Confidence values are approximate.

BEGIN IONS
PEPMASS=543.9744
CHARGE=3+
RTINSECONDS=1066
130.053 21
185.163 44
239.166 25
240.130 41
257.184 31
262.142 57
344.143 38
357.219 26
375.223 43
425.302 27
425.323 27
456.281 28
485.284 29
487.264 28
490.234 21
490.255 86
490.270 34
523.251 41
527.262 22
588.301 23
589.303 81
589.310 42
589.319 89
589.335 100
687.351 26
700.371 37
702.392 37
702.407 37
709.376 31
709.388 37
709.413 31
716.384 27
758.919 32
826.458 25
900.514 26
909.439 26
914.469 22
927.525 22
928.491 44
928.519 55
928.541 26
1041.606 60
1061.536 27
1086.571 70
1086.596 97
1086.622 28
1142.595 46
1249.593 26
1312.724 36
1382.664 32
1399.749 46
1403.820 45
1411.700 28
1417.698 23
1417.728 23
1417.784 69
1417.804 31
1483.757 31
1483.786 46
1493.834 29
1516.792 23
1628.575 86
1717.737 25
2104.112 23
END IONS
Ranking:
* IVEKVSGSQIVDIDK: 99%
Molecular formula: C71H124N18O25 | Error: +1.8 ppm | Intensity explained: 35% | Cleavages seen: 10 of 14 | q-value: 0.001 | Protein match: Gamma-aminobutyric acid receptor-associated protein-like 2 (GABARAPL2, P60520) | Species: Homo sapiens | Order not shown by the fragments: E3-V5, S6-G7, S8-Q9
Fragment annotation:
589.32,y5
490.26,y4
1041.61,b10
262.14,y2
928.52,b9
1483.79,b14
1399.75,y13-H2O
1142.60,y11-H2O
185.16,a2
375.22,y3
702.41,y6
700.37,y13-H2O 2+
758.92,y14 2+
709.38,y13 2+
456.28,int(VEKV)
1061.54,y10
357.22,b7 2+
900.51,a9
1516.79,y14
1417.73,y13

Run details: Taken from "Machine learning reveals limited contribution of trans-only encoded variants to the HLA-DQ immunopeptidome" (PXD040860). Derived from Homo sapiens. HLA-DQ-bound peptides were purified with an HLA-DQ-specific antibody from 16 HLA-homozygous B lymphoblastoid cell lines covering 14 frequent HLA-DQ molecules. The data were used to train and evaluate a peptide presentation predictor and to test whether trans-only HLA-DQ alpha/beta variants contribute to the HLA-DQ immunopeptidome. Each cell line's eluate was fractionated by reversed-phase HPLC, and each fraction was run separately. Experimental condition: run type: fraction series; strain: IHW09043; material: HLA-homozygous B lymphoblastoid cells; medium: RPMI with 15% fetal bovine serum and sodium pyruvate; extract: HLA-DQ-bound peptides (SPVL3 antibody affinity eluate); fraction: RP-HPLC fraction 20. The peptides were measured without protease digestion. Tandem mass spectra were obtained on TripleTOF 5600.